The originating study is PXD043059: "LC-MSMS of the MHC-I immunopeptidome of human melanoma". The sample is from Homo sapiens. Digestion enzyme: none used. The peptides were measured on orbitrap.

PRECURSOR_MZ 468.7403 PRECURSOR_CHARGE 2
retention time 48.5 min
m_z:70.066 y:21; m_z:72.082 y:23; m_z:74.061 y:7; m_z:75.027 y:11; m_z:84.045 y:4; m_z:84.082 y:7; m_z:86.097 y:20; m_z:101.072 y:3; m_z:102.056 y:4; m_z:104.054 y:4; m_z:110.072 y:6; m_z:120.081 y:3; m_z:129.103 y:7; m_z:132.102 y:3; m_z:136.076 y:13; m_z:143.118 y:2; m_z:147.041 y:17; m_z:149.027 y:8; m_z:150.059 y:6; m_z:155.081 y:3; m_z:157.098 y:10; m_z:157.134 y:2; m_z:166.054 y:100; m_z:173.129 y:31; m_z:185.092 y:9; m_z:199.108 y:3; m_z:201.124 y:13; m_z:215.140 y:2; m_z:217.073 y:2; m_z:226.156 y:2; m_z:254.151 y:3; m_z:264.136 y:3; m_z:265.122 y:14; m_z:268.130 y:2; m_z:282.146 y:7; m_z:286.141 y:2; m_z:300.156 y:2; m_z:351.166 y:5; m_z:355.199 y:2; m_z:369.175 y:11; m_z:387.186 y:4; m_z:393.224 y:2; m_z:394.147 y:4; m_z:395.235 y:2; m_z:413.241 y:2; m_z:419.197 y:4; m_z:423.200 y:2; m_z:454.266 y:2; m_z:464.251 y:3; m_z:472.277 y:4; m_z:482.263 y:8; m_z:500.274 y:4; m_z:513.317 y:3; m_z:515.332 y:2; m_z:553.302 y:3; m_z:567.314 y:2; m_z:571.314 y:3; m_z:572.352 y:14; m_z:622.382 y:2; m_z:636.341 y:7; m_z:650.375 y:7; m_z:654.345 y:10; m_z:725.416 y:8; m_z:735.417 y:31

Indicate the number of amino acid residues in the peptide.
It contains 9 residues.

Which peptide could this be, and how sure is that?
SPTTIATVM[+15.9949]
Conf.: secure, 99%

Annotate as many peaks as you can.
P immonium = 70.066; V immonium = 72.082; T immonium = 74.061; L/I immonium = 86.097; y1-64 = 102.056; M immonium = 104.054; a2 = 157.098; y1 = 166.054; b2 = 185.092; internal PT = 199.108; y2-64 = 201.124; internal TI = 215.140; y2 = 265.122; b3-18 = 268.130; internal PTT-18 = 282.146; b3 = 286.141; internal PTT = 300.156; b4-18 = 369.175; b4 = 387.186; internal PTTI = 413.241; y4-18 = 419.197; a5 = 472.277; b5-18 = 482.263; b5 = 500.274; b6-18 = 553.302; b6 = 571.314; b7-18 = 654.345